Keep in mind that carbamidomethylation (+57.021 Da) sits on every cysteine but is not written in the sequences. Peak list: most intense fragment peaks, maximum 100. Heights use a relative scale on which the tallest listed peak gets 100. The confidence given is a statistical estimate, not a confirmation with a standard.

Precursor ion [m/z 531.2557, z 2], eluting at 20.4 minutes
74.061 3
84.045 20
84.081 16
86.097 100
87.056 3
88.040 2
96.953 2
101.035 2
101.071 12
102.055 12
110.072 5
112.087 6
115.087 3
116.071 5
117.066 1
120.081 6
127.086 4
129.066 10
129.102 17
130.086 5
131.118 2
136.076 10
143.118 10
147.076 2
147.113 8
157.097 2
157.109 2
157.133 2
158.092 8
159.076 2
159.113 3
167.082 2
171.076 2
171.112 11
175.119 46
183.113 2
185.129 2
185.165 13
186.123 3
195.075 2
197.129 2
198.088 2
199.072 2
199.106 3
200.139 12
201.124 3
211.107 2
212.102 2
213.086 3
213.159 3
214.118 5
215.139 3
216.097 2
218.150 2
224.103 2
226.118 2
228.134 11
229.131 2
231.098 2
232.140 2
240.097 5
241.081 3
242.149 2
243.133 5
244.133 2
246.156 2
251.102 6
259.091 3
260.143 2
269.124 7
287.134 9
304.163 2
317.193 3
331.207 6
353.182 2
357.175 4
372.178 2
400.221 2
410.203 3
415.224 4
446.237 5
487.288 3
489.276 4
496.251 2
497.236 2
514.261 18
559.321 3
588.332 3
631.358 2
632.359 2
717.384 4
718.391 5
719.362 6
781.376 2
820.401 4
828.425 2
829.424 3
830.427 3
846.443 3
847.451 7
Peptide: GSPTCLDVGR
Assignment confidence: almost certain, 99%
Modifications: only the fixed ones | Molecular formula: C42H72N14O16S | Monoisotopic mass: 1060.4971 Da | Error: -0.3 ppm | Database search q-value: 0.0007 | Measured neutral mass: 1060.497 Da | Order taken from the database: G1-P3
Matched peaks:
74.061 Imm-T
86.097 Imm-L/I
88.040 Imm-D
112.087 Imm-R-NH3
117.066 a2
157.109 y1-H2O
158.092 y1-NH3
175.119 y1
214.118 a3
224.103 b3-H2O
232.140 y2
331.207 y3
446.237 y4
559.321 y5
719.362 y6
820.401 y7

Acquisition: Cleavage enzyme: trypsin. The fragments were produced by HCD.